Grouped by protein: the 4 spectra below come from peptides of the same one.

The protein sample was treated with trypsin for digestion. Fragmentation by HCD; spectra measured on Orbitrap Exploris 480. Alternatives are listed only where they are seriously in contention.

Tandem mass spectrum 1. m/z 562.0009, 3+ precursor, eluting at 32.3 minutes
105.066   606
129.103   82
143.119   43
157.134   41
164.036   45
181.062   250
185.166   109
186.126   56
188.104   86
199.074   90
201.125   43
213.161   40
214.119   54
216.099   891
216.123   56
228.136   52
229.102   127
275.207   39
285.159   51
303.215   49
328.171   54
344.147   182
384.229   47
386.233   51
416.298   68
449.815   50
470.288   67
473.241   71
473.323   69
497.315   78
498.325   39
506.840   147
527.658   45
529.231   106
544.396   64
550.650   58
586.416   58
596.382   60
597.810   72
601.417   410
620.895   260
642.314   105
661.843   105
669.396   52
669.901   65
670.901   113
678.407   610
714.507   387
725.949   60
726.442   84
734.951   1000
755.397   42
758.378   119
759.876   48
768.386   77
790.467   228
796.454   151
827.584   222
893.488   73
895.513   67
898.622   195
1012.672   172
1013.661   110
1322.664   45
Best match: SQIDDLNALLGKIRK (secure)
Peak identities:
- 129.103: y(1)-H2O
- 186.126: int. GK
- 188.104: a(2)
- 199.074: b(2)-NH3
- 216.099: b(2)
- 228.136: int. LN
- 303.215: y(2)
- 344.147: int. IDD
- 416.298: y(3)
- 449.815: y(8)(2+)
- 498.325: y(9)-NH3(2+)
- 506.840: y(9)(2+)
- 544.396: y(4)
- 601.417: y(5)
- 620.895: y(11)(2+)
- 669.396: y(12)-H2O(2+)
- 669.901: y(12)-NH3(2+)
- 678.407: y(12)(2+)
- 714.507: y(6)
- 725.949: y(13)-H2O(2+)
- 726.442: y(13)-NH3(2+)
- 734.951: y(13)(2+)
- 790.467: y(14)-NH3(2+)
- 827.584: y(7)
- 898.622: y(8)
- 1012.672: y(9)

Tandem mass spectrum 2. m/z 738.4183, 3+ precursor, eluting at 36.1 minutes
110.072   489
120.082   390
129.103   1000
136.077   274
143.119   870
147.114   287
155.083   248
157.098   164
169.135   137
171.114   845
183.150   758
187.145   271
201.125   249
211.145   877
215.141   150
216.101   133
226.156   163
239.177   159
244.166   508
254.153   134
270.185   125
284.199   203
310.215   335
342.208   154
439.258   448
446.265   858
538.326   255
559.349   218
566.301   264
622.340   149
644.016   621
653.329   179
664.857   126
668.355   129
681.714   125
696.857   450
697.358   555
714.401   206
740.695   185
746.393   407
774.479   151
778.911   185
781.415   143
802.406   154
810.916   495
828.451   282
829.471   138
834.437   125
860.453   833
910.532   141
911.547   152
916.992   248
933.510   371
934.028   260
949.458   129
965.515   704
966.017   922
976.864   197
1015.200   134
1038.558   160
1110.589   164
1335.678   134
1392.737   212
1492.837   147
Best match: GLLPLVEVGGEM[+15.9949]DLSKLPTTK (probable)
Peak identities:
- 129.103: y(1)-H2O
- 143.119: a(2)
- 147.114: y(1)
- 171.114: b(2)
- 284.199: b(3)
- 310.215: int. PLV
- 439.258: int. PLVE
- 446.265: y(4)
- 538.326: int. PLVEV
- 559.349: y(5)
- 566.301: y(10)-H2O(2+)
- 644.016: y(18)(3+)
- 664.857: y(13)-CH4SO(2+)
- 668.355: y(12)(2+)
- 681.714: y(19)(3+)
- 696.857: y(13)(2+)
- 697.358: y(13)(2+) isotope
- 746.393: y(14)(2+)
- 774.479: y(7)
- 802.406: y(15)-NH3(2+)
- 810.916: y(15)(2+)
- 828.451: y(16)-CH4SO(2+)
- 860.453: y(16)(2+)
- 916.992: y(17)(2+)
- 965.515: y(18)(2+)
- 966.017: y(18)(2+) isotope
- 1335.678: y(12)

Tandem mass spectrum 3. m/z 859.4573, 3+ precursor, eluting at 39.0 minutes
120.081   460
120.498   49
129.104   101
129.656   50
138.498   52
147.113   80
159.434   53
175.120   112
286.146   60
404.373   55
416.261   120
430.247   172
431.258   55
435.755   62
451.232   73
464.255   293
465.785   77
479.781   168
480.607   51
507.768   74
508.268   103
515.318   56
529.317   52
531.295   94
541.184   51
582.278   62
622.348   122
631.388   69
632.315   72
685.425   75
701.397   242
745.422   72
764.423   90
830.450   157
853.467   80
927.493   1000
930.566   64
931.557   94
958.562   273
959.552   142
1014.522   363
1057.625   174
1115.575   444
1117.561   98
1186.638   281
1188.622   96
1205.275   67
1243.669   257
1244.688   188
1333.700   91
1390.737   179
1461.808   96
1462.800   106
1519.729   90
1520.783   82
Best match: LRTFINNVVEGFATSPEGIDQLR (secure)
Peak identities:
- 120.081: F immonium
- 175.120: y(1)
- 416.261: y(3)
- 430.247: b(7)(2+)
- 464.255: y(8)(2+)
- 479.781: b(8)(2+)
- 507.768: y(9)(2+)
- 529.317: b(9)(2+)
- 531.295: y(4)
- 622.348: b(11)(2+)
- 631.388: b(5)
- 701.397: y(6)
- 745.422: b(6)
- 830.450: y(7)
- 853.467: precursor-H2O(3+)
- 927.493: y(8)
- 958.562: b(8)
- 1014.522: y(9)
- 1057.625: b(9)
- 1115.575: y(10)
- 1186.638: b(10)
- 1243.669: b(11)
- 1333.700: y(12)
- 1390.737: b(12)
- 1461.808: b(13)
- 1462.800: b(13) isotope
- 1519.729: y(14)

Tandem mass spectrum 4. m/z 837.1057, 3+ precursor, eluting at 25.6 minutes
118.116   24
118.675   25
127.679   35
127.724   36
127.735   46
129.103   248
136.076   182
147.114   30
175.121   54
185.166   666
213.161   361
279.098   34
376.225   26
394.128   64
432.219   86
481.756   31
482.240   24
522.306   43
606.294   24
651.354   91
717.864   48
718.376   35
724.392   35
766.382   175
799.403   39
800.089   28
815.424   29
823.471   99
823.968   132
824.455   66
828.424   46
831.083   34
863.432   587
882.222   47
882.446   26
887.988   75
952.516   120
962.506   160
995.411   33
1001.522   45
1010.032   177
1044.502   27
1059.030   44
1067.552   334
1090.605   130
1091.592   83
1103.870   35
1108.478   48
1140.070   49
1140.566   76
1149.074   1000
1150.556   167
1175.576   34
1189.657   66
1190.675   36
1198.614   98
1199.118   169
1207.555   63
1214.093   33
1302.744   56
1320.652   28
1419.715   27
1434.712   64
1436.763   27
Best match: IVYDDEEGGTKLVKVPDEIAYR (secure)
Peak identities:
- 136.076: Y immonium
- 175.121: y(1)
- 185.166: a(2)
- 213.161: b(2)
- 279.098: int. YD
- 376.225: b(3)
- 394.128: int. YDD
- 432.219: y(7)(2+)
- 481.756: y(8)(2+)
- 522.306: y(4)
- 651.354: y(5)
- 766.382: y(6)
- 815.424: b(15)-NH3(2+)
- 823.471: y(15)(2+)
- 823.968: y(15)(2+) isotope
- 831.083: precursor-H2O(3+)
- 863.432: y(7)
- 887.988: y(16)(2+)
- 952.516: y(17)(2+)
- 962.506: y(8)
- 1001.522: y(18)-NH3(2+)
- 1010.032: y(18)(2+)
- 1059.030: y(19)-NH3(2+)
- 1067.552: y(19)(2+)
- 1090.605: y(9)
- 1140.070: y(20)-H2O(2+)
- 1140.566: y(20)-NH3(2+)
- 1149.074: y(20)(2+)
- 1189.657: y(10)
- 1198.614: y(21)(2+)
- 1199.118: y(21)(2+) isotope
- 1207.555: b(11)
- 1302.744: y(11)
- 1320.652: b(12)
- 1419.715: b(13)

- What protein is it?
  Phosphoenolpyruvate synthase (C3Y92_12885, A0A4P6HLI7, Solidesulfovibrio carbinolicus).

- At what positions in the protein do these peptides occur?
  LRTFINNVVEGFATSPEGIDQLR (142-164), IVYDDEEGGTKLVKVPDEIAYR (370-391), GLLPLVEVGGEMDLSKLPTTK (574-594), SQIDDLNALLGKIRK (814-828).

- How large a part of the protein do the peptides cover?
  Together they cover 81 out of 1195 residues (7%).